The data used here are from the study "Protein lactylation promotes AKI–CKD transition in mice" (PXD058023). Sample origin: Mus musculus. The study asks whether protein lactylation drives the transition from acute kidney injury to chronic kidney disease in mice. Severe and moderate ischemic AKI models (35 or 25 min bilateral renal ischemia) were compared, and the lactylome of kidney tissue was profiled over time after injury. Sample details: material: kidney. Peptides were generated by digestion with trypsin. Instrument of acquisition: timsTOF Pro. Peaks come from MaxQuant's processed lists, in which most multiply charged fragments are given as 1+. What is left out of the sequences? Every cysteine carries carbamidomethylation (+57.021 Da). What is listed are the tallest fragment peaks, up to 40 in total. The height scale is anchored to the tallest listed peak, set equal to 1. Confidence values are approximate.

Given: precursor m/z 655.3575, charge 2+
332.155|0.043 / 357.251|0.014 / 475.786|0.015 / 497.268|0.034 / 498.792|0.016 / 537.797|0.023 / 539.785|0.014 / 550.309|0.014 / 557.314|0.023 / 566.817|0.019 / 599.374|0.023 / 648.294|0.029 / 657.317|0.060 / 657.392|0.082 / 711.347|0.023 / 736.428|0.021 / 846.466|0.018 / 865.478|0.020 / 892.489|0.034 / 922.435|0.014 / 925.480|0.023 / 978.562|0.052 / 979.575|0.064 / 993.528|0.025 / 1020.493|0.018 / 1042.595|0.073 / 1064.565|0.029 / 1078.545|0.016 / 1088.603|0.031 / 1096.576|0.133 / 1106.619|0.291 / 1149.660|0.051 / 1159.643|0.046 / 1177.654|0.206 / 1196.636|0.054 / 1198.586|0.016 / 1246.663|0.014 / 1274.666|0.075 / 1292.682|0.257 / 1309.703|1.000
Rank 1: LTGIK[hydroxyisobutyryl]HELQAN, 0.90
PTMs: hydroxyisobutyrylation on K5
Calculated monoisotopic mass: 1308.7038 Da
Precursor error: -2.5 ppm
Bonds covered: 8 of 10
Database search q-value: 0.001
Taxon: Mus musculus
Precursor neutral mass: 1308.700 Da
Cleavage: one end was not made by the enzyme
Explained peaks: 1309.703 = parent; 1106.619 = b9; 1177.654 = b10; 1196.636 = y10; 978.562 = b8; 1149.660 = a10; 1159.643 = b10-H2O; 332.155 = y3; 1088.603 = b9-H2O; 925.480 = y7; 599.374 = b5; 711.347 = y6; 736.428 = b6; 865.478 = b7; 1078.545 = y9-NH3; 539.785 = y9-NH3 2+